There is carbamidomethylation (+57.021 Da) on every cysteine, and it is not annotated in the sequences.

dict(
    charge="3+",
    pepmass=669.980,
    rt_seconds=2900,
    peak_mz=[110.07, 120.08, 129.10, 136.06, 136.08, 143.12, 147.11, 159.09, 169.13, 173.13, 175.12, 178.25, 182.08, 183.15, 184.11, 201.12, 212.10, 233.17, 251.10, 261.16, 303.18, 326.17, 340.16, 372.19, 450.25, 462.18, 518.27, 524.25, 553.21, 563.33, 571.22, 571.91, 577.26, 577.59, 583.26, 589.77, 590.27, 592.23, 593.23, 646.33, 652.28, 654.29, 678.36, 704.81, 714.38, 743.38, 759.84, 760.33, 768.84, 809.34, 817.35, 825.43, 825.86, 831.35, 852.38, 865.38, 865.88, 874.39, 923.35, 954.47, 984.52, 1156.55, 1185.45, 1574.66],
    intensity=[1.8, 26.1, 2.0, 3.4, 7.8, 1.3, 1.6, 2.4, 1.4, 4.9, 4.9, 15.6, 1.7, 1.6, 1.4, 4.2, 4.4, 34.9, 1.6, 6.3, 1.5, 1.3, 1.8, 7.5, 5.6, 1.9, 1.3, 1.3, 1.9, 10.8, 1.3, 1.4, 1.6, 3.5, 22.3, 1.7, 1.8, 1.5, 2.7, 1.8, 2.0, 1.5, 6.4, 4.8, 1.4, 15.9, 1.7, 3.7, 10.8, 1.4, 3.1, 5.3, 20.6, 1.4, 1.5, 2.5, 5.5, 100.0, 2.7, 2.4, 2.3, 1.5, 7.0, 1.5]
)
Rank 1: FIPNQTEAMEFDIFQR, carrying a sodium ion in place of a proton (+21.982 Da) at an undetermined site, probability 90%
Protein: Band 4.1-like protein 4B (EPB41L4B, Q9H329); Protein positions: 231-246; Species: Homo sapiens; Measured neutral mass: 2006.918 Da
Peak identities: 175.12 y1 | 303.18 y2 | 450.25 y3 | 563.33 y4 | 678.36 y5 | 825.43 y6 | 954.47 y7 | 1156.55 y9 | 654.29 y10 2+ | 704.81 y11 2+ | 768.84 y12 2+ | 825.86 y13 2+ | 874.39 y14 2+ | 583.26 y14 3+ | 261.16 b2 | 852.38 b7 | 759.84 y12-H2O 2+ | 760.33 y12-NH3 2+ | 817.35 y13-NH3 2+ | 865.38 y14-H2O 2+ | 865.88 y14-NH3 2+ | 233.17 a2 | 184.11 internal PN-CO | 212.10 internal PN | 340.16 internal PNQ | 592.23 internal PNQTE(na) | 120.08 imm(F)

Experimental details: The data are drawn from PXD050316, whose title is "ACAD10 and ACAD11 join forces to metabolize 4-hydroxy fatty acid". Sample: Homo sapiens. Recorded for this sample: material: cell lysate affinity pull-down; extract: anti-HA pull-down. Peptides were generated by digestion with trypsin. The instrument in this experiment was Orbitrap Fusion Lumos; ions were fragmented by HCD.